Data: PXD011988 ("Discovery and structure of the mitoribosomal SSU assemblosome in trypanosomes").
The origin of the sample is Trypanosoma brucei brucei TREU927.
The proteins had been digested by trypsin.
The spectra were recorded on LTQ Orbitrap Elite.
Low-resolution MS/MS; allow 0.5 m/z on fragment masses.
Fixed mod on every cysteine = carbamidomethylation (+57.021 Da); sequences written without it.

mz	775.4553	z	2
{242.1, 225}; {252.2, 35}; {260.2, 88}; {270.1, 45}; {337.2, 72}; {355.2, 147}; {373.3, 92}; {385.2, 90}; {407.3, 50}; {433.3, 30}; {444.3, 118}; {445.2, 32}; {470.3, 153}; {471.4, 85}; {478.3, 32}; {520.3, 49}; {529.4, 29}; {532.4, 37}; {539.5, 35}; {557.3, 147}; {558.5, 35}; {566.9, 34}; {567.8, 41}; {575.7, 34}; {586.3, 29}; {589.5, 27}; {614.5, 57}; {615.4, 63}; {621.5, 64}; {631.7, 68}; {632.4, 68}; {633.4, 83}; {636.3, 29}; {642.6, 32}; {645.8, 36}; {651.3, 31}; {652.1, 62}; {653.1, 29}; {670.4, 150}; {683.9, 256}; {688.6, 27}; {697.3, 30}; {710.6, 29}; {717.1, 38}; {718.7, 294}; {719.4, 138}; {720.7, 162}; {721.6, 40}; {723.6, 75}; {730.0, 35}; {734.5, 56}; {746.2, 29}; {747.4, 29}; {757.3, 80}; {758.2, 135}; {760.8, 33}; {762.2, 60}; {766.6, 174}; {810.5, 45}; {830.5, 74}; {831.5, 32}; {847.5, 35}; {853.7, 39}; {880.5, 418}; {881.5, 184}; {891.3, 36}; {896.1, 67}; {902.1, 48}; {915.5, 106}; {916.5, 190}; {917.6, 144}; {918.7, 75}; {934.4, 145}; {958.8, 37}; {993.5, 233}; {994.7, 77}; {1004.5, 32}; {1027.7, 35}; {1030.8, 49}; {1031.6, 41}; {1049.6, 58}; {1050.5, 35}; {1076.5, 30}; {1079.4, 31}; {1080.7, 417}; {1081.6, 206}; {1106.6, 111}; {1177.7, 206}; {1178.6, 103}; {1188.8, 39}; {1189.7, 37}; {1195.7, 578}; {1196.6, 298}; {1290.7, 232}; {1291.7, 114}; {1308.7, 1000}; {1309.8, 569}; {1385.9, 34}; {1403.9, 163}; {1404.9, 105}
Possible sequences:
1. LKLDSICYLALIK (99%)
PTMs: only the fixed ones; Chemical formula: C72H124N16O19S; Calculated mass: 1548.8949 Da; Precursor mass error: +0.7 ppm; Backbone bonds with an ion: 9 of 12; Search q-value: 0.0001; Species: Trypanosoma brucei; Order not fixed by the main ion series: L1-K2, S5-I6, Y8-L9
What each peak is: 1308.7: y11, 1195.7: y10, 1309.8: y11 M+1, 880.5: y7, 1080.7: y9, 1196.6: y10 M+1, 993.5: b8 or y8, 1290.7: b11, 242.1: b2, 1177.7: b10, 1081.6: y9 M+1, 881.5: y7 M+1, 766.6: precursor-H2O²⁺, 1403.9: b12, 720.7: y6, 470.3: b4, 670.4: b6, 355.2: b3, 557.3: b5 or y5, 444.3: y4, 1106.6: b9, 1404.9: b12 M+1, 373.3: y3, 260.2: y2, 830.5: b7, 337.2: b3-H2O, 721.6: y6 M+1, 1385.9: b12-H2O, 445.2: y4 M+1, 831.5: b7 M+1, 529.4: a5